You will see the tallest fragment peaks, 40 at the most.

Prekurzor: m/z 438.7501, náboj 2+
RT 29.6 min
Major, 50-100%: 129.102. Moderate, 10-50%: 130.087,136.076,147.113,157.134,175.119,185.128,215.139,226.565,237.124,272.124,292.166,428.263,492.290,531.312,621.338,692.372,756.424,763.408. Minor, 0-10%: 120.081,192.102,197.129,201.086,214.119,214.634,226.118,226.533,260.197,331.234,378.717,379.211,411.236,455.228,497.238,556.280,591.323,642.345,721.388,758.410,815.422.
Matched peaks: 175.12 is y1 | 428.26 is y4 | 214.63 is y4++ | 591.32 is y5 | 692.37 is y6 | 763.41 is y7 | 185.13 is b2 | 411.24 is y4-NH3 | 157.13 is a2 | 136.08 is Y immonium
Proposed peptide: IATYPGVR (almost certain)
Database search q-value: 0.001 | Source protein: FAD binding protein (Ferpe_1015, H9UC81) | Organism: Fervidobacterium pennivorans | Measured neutral mass: 875.486 Da | Stretches of unproven order: P5-V7
Further peaks fit a co-eluting peptide: TYKYPQAEALK [z=3] - 147.11 is y1 | 260.20 is y2 | 331.23 is y3 | 531.31 is y5 | 556.28 is b4 | 756.42 is y7

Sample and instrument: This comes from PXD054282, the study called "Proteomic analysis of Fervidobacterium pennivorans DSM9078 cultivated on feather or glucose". The sample analysed here came from Fervidobacterium pennivorans DSM 9078. Experimental condition: strain: DSM 9078; genome: CP003260. The protease here was trypsin. The peptides were measured on Orbitrap Exploris 480.